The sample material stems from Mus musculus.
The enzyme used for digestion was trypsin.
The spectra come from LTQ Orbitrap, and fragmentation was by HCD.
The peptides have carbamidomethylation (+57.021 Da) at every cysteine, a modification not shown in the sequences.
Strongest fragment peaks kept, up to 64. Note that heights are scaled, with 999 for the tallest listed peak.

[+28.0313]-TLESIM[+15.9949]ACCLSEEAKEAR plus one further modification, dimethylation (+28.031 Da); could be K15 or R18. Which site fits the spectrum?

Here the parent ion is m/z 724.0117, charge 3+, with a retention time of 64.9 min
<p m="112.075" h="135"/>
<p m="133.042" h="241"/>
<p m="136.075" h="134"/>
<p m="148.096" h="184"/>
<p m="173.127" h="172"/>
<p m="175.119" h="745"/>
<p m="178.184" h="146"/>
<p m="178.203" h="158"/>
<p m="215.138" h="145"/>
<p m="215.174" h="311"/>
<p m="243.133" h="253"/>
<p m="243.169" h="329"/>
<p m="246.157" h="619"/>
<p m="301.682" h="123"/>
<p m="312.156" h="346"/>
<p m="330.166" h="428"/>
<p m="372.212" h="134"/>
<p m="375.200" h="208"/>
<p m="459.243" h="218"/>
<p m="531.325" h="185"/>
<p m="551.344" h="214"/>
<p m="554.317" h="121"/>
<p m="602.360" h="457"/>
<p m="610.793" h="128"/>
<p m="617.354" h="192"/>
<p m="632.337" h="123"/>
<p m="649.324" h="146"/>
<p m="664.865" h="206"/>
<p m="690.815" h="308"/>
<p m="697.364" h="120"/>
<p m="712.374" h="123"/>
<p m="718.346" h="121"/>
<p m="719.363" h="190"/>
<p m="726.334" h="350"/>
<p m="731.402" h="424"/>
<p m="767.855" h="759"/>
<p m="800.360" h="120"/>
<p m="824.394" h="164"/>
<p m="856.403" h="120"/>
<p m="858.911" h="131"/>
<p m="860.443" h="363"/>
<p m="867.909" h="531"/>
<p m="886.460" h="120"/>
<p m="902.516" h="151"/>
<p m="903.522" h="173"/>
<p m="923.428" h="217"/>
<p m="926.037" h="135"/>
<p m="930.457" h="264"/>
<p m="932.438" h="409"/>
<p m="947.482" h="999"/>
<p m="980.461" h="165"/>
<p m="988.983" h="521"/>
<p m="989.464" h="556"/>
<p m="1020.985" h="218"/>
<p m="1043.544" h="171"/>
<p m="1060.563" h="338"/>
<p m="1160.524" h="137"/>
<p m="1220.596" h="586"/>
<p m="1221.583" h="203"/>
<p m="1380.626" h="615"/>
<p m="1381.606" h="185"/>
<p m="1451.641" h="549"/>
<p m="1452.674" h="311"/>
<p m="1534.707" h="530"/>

The site is K15, and the peptide is written [+28.0313]-TLESIM[+15.9949]ACCLSEEAK[+28.0313]EAR. On the basis of y1 at 175.119, y2 at 246.157 and y3 at 375.200, the site that fits is K15, not R18.

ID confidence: good
Assigned peaks: [(133.04, "immonium C(cam)"), (175.12, "y1"), (215.14, "internal LE-CO"), (215.17, "a2"), (243.13, "internal LE"), (243.17, "b2"), (246.16, "y2"), (301.68, "y5++"), (312.16, "internal LES-H2O"), (330.17, "internal LES"), (372.21, "b3"), (375.20, "y3"), (459.24, "b4"), (531.33, "y4"), (554.32, "b5-H2O"), (602.36, "y5"), (610.79, "y10++"), (690.82, "y11++"), (718.35, "precursor-NH3+++"), (719.36, "b6"), (726.33, "y12++"), (731.40, "y6"), (824.39, "y14-CH4SO++"), (856.40, "y14++"), (860.44, "y7"), (930.46, "y8-NH3"), (947.48, "y8"), (989.46, "b17-H2O++"), (1020.99, "y17++"), (1043.54, "y9-NH3"), (1060.56, "y9"), (1220.60, "y10"), (1380.63, "y11"), (1451.64, "y12")]